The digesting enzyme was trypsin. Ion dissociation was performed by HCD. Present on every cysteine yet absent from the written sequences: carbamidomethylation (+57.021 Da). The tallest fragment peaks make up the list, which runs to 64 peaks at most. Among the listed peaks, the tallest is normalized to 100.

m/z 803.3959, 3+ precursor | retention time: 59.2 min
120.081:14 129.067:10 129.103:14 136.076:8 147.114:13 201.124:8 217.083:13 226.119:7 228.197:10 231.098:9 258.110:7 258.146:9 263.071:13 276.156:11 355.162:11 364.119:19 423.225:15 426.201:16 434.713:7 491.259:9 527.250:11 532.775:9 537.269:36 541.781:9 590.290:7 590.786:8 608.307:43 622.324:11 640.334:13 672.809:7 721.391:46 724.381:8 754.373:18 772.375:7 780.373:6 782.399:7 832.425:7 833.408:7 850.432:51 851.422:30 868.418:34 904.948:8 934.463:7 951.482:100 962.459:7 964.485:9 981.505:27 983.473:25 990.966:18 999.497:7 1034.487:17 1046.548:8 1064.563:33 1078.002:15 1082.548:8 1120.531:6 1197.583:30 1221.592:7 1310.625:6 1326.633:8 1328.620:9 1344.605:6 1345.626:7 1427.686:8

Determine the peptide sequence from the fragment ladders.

Precursor m/z 803.3959 at 3+ works out to 2407.166 Da neutral mass.

Stepping through the y ions from the C-terminus, beginning from water plus a proton (19.018):
y1 147.114: +128.096 = K
y2 276.156: +129.042 = E
y3 423.225: +147.069 = F
y4 537.269: +114.044 = N
y5 608.307: +71.038 = A
y6 721.391: +113.084 = L/I
y7 850.432: +129.041 = E
y8 951.482: +101.050 = T
y9 1064.563: +113.081 = L/I
y11 1326.633: +262.070 = tentatively D + M(+15.99), or M + M, order unknown
y12 1427.686: +101.053 = T
Gap from the last y ion to MH+: 980.49 = a stretch that the mass alone does not identify

Beginning at a proton (1.007), read the b ions from the N-terminus:
b? 426.201: +425.194 = a stretch that the mass alone does not identify
b? 527.250: +101.049 = T
b? 640.334: +113.084 = L/I
b? 754.373: +114.039 = N
b? 868.418: +114.045 = possibly N, or G + G
b? 981.505: +113.087 = L/I
b? 1082.548: +101.043 = T
b? 1197.583: +115.035 = D
b? 1344.605: +147.022 = M(+15.99)

Reading, N- to C-terminus: [gap 425.194]TLN[gap 114.045]LTDM[+15.9949]LTELANFEK (unresolved stretches are given as masses). L is written for L/I.

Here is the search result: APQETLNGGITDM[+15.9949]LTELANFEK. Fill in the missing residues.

425.194: APQE, 425.191 by calculation
114.045: GG, 114.043 by calculation
Whole peptide: calculated 2407.158 Da, measured 2407.166.

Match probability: 99%
Peak identities: 120.08 immonium F; 129.10 y1-H2O; 147.11 y1; 217.08 TD internal; 226.12 PQ internal; 231.10 ET internal; 258.11 QE internal; 258.15 y2-H2O; 263.07 DM[+15.9949] internal; 276.16 y2; 355.16 PQE internal; 364.12 TDM[+15.9949] internal; 423.23 y3; 426.20 b4; 527.25 b5; 537.27 y4; 590.29 y5-H2O; 608.31 y5; 622.32 b6-H2O; 640.33 b6; 721.39 y6; 754.37 b7; 832.43 y7-H2O; 833.41 y7-NH3; 850.43 y7; 868.42 b9; 934.46 y8-NH3; 951.48 y8; 964.49 b10-NH3; 981.51 b10; 983.47 y18-NH3^2; 1046.55 y9-H2O; 1064.56 y9; 1082.55 b11; 1120.53 y20^2; 1197.58 b12; 1326.63 y11; 1344.61 b13; 1427.69 y12